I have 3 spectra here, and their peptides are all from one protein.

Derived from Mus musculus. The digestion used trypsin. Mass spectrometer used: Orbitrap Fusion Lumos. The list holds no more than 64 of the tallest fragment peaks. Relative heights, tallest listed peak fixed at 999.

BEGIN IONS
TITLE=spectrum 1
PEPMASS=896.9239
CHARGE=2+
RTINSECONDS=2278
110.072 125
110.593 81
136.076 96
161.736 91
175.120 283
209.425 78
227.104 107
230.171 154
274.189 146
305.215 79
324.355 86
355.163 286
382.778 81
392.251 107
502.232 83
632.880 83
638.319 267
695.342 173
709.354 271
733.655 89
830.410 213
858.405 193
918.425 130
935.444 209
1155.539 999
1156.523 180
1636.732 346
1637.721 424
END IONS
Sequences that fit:
1. [+304.2071]-SMDGYPEQFC[+57.0215]VR (0.99)
Fragment matches:
175.120  y1+
274.189  y2+
709.354  y5+
935.444  y7+
1155.539  y9+
392.251  b1+
638.319  b3+
695.342  b4+
858.405  b5+
918.425  y7-NH3+
830.410  a5+
227.104  internal-PE
355.163  internal-PEQ
502.232  internal-PEQF
136.076  immonium Y
305.215  intact tag

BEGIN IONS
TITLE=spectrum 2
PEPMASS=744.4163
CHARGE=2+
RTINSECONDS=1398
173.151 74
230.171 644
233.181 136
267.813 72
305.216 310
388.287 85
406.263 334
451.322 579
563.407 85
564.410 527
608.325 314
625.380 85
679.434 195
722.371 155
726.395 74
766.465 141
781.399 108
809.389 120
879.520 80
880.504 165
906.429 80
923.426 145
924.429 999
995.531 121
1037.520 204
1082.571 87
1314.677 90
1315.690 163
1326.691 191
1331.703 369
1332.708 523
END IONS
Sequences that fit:
1. [+304.2071]-TSDNSDIK[+304.2071] (0.99)
Fragment matches:
451.322  y1+
564.410  y2+
679.434  y3+
766.465  y4+
880.504  y5+
995.531  y6+
1082.571  y7+
406.263  b1+
608.325  b3+
722.371  b4+
809.389  b5+
924.429  b6+
1037.520  b7+
906.429  b6-H2O+
781.399  a5+
305.216  intact tag

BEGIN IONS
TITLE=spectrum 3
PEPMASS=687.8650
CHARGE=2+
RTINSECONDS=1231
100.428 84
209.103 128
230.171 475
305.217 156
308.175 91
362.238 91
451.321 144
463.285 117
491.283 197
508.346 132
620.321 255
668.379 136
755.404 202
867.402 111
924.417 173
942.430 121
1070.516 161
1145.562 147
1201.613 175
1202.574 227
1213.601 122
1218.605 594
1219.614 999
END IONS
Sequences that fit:
1. [+304.2071]-GEESC[+57.0215]GK[+304.2071] (0.99)
Fragment matches:
451.321  y1+
508.346  y2+
668.379  y3+
755.404  y4+
362.238  b1+
491.283  b2+
620.321  b3+
867.402  b5+
924.417  b6+
463.285  a2+
305.217  intact tag

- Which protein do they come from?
  Leucine-rich repeat-containing protein 7 (Lrrc7, Q80TE7).

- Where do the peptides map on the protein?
  TSDNSDIK (1244-1251), GEESCGK (1259-1265), SMDGYPEQFCVR (1392-1403).

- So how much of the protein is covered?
  Coverage by residue: 27 of 1490 (2%).